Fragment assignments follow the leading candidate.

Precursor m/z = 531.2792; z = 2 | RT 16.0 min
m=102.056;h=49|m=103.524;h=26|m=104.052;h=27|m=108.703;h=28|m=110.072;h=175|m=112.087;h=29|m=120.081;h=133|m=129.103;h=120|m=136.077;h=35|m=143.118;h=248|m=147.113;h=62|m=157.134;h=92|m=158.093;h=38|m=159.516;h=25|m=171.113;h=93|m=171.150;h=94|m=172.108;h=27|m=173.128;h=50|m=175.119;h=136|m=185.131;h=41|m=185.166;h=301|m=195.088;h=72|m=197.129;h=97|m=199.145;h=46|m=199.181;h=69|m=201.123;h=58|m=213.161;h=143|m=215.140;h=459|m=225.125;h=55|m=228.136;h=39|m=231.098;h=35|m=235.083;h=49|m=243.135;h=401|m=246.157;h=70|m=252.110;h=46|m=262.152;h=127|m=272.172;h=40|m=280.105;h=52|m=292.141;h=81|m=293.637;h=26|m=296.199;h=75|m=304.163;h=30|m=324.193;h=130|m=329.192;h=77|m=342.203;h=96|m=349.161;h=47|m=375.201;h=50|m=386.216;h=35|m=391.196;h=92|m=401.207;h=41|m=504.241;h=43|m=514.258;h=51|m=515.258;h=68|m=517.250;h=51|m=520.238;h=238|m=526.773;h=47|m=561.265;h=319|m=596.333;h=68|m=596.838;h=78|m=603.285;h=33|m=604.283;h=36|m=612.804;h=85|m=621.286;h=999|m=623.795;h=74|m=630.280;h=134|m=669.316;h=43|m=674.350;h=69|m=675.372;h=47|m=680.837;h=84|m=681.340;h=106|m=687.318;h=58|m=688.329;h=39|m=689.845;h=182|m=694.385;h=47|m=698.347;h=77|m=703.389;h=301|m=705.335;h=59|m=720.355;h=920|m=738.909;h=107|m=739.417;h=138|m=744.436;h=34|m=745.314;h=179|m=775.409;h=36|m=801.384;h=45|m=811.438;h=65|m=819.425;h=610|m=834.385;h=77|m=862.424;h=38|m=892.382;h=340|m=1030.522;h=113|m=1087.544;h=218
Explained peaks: 175.12 = y1, 262.15 = y2, 391.20 = y3, 520.24 = y4, 621.29 = y5, 720.36 = y6, 819.43 = y7, 243.14 = b2, 342.20 = b3, 158.09 = y1-NH3, 252.11 = y4-NH3^2+, 401.21 = y7-H2O^2+, 225.13 = b2-H2O, 324.19 = b3-H2O, 102.06 = a1, 215.14 = a2, 171.15 = internal VV-CO, 173.13 = internal VT-CO, 199.15 = internal VV, 201.12 = internal VT, 231.10 = internal TE, 112.09 = imm. R-NH3
Proposed peptides: {"ELVVTEESR": "99%"}
Modified residues: none
Molecular formula: C44H76N12O18
Calculated mass: 1060.5401 Da
Matched intensity: 44%
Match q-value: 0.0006
Precursor neutral mass: 1060.544 Da
Residues whose order the peaks leave open: E1-L2
Probable second peptide in the scan: VLPGHGPASTIGEEAR [z=3] - 213.16 = b2, 246.16 = y2, 375.20 = y3, 504.24 = y4, 561.27 = y5, 674.35 = y6, 862.42 = y8, 1030.52 = y10, 1087.54 = y11

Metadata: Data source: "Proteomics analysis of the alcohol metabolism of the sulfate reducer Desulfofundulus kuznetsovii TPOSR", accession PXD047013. The biological material was derived from Desulfofundulus sp. TPOSR. The sample: strain: TPOSR (DSM 110707); genome: GCF_011393055.1; material: cells; treatment: lactate (20 mM) as electron donor; time: mid-exponential phase. The protein sample was treated with trypsin for digestion. Mass spectrometer: Orbitrap Exploris 480. Fragmentation method: HCD.